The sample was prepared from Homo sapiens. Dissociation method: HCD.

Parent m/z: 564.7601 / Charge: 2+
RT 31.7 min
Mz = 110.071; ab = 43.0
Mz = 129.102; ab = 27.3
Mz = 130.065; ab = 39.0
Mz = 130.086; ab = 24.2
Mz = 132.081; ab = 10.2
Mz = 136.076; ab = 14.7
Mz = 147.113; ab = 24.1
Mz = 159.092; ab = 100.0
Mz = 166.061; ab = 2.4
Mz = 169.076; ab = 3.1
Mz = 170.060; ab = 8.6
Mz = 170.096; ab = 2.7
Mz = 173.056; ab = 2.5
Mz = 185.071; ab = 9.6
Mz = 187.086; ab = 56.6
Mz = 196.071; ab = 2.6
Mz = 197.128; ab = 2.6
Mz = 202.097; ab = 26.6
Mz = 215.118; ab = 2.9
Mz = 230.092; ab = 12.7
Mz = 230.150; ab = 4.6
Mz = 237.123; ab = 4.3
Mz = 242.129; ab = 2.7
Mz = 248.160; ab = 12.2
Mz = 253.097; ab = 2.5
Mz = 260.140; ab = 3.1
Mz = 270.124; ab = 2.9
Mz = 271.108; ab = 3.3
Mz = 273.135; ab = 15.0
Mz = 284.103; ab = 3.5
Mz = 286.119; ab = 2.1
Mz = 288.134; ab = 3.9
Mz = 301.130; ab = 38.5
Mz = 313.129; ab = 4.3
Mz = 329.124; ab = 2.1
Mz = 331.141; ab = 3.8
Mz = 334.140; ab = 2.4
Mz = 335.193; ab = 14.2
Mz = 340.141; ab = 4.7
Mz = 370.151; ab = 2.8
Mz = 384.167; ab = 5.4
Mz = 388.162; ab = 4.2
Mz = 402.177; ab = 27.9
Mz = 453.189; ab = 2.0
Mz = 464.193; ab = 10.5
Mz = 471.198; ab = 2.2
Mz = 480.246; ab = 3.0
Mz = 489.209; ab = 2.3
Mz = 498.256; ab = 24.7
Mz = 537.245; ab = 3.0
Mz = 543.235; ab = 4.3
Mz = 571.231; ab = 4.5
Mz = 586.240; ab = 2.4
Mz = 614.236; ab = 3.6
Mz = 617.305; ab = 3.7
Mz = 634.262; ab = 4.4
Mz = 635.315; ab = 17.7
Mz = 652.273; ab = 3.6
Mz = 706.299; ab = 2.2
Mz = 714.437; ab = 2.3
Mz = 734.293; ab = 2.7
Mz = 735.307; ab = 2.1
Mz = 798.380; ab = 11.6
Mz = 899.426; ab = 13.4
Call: (+43.01)-WTYHYSTK
Est. probability: 99%
Could also be: none found
Molecular formula: C53H69N13O15
Calculated mass: 1127.5036 Da
Bonds covered: 7 of 7
Protein match: P-selectin (SELP, P16109)
Position in protein: 42-49
Taxon: Homo sapiens
Identified fragments:
ion	m/z
imm. W	159.092
imm. H	110.071
int. YH	301.130
int. TYH	402.177
y1-18	129.102
a1	202.097
y4	498.256
y1-17	130.086
y1	147.113
y5	635.315
int. YH-28	273.135
imm. Y	136.076
y3	335.193
y7	899.426
b1	230.092
y2	248.160
y6	798.380
int. YHY	464.193
int. TYH-18	384.167
y2-18	230.150
b2-18	313.129
int. HYS	388.162
b2	331.141
y5-18	617.305
y4-18	480.246
int. HYS-18	370.151
int. HYST	489.209